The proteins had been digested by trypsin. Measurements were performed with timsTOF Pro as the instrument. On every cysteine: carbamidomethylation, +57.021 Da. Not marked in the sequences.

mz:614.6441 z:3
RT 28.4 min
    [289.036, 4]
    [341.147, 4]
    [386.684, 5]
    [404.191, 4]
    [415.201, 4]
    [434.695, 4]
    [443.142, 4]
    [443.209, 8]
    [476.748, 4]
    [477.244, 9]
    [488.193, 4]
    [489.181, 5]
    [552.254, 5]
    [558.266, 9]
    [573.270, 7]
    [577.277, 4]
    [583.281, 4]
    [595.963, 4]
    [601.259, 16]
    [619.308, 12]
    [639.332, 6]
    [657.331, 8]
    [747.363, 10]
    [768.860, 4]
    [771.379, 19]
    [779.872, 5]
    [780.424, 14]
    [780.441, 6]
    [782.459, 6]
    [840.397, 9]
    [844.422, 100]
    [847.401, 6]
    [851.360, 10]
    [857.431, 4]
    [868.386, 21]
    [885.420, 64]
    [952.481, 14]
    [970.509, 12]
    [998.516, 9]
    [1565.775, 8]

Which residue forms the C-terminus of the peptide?
Lysine, written K.

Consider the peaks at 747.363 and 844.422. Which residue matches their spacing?
The gap amounts to 97.059; the matching residue is proline (P) at residue mass 97.053.

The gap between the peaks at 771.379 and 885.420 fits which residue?
A residue mass of 114.043, that of asparagine (N), matches the observed gap of 114.041.

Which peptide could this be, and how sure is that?
YLGHSVNNIPQDM(+15.99)LPK
Confidence: 99%
Also possible: nothing close

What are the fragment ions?
844.422  y7
885.420  b8
868.386  b8-NH3
771.379  b7
601.259  int PQDM(+15.99)L
780.424  y7-CH4SO
970.509  a9
619.308  y5
747.363  y6
998.516  b9
558.266  b5
657.331  b6
443.209  b8++
1565.775  y14
639.332  b6-H2O
341.147  int PQD
434.695  b8-NH3++